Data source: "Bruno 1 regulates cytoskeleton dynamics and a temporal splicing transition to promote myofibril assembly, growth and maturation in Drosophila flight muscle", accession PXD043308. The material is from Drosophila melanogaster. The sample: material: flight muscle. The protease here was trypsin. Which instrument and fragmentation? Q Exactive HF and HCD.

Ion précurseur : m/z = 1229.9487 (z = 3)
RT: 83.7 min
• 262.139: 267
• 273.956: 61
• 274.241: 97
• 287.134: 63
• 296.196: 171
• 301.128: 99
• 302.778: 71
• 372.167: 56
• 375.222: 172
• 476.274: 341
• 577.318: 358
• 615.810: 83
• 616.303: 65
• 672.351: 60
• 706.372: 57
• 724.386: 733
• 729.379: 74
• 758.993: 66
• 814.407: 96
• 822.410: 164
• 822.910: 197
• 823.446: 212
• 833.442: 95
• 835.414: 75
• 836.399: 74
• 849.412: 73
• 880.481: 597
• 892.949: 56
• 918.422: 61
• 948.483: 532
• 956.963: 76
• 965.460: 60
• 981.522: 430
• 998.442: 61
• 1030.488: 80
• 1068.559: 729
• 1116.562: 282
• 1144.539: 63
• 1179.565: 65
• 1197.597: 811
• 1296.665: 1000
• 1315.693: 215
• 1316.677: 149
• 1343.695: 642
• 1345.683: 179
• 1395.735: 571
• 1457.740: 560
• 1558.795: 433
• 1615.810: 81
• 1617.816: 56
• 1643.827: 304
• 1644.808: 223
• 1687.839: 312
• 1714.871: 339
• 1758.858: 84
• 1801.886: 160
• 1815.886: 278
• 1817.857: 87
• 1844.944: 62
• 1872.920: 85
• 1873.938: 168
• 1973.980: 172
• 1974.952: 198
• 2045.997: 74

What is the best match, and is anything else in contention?
ITVFSERDPANINWASAGAEYVVESTGVFTTIDK
P(correct): 0.99

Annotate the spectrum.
[(262.139, "y2"), (287.134, "internal ASAG"), (296.196, "b3-H2O"), (301.128, "internal NW"), (372.167, "internal NWA"), (375.222, "y3"), (476.274, "y4"), (577.318, "y5"), (615.810, "b11²⁺"), (672.351, "b12²⁺"), (706.372, "y6-H2O"), (724.386, "y6"), (729.379, "b13²⁺"), (822.410, "b14²⁺"), (822.910, "b14²⁺ iso1"), (823.446, "y7"), (833.442, "b7"), (835.414, "y15-H2O²⁺"), (849.412, "b15-NH3²⁺"), (880.481, "y8"), (892.949, "b16-NH3²⁺"), (948.483, "b8"), (956.963, "b18-NH3²⁺"), (965.460, "b18²⁺"), (981.522, "y9"), (1068.559, "y10"), (1116.562, "b10"), (1197.597, "y11"), (1296.665, "y12"), (1315.693, "a12"), (1343.695, "b12"), (1395.735, "y13"), (1457.740, "b13"), (1558.795, "y14"), (1615.810, "a14"), (1643.827, "b14"), (1687.839, "y15"), (1714.871, "b15"), (1758.858, "y16"), (1801.886, "b16"), (1815.886, "y17"), (1872.920, "b17"), (1873.938, "b17 iso1"), (1973.980, "y19")]